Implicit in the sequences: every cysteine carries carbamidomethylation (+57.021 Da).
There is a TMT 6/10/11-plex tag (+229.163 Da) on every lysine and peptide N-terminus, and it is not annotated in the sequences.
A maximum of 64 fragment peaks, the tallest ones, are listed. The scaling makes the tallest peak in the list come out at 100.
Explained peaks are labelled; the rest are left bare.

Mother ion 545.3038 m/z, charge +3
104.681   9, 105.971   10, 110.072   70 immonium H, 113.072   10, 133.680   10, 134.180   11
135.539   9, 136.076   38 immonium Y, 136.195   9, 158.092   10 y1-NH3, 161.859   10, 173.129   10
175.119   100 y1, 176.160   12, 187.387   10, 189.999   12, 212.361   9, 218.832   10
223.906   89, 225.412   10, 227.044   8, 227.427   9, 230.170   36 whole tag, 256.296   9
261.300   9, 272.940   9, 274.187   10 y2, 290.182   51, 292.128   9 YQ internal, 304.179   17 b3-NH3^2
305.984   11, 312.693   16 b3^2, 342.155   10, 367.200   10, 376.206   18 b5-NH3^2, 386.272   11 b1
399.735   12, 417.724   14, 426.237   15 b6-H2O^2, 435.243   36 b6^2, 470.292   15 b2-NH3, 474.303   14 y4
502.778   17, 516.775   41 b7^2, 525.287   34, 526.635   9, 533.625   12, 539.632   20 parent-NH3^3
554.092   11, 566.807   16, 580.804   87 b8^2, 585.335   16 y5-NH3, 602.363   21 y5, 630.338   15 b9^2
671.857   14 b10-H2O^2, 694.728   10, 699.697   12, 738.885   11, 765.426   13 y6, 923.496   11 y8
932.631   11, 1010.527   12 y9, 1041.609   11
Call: RTHSGTYQVTVR - firm, 99%
Modified residues: only the fixed ones
Bond coverage: 9 of 11
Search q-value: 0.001
From protein: Myosin-binding protein C, cardiac-type (Mybpc3, O70468)

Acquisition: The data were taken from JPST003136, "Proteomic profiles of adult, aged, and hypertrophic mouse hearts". Source species: Mus musculus. The sample: strain: C57BL/6J; material: heart left ventricle. Proteins were digested with trypsin. Run on Q Exactive, fragmented with HCD.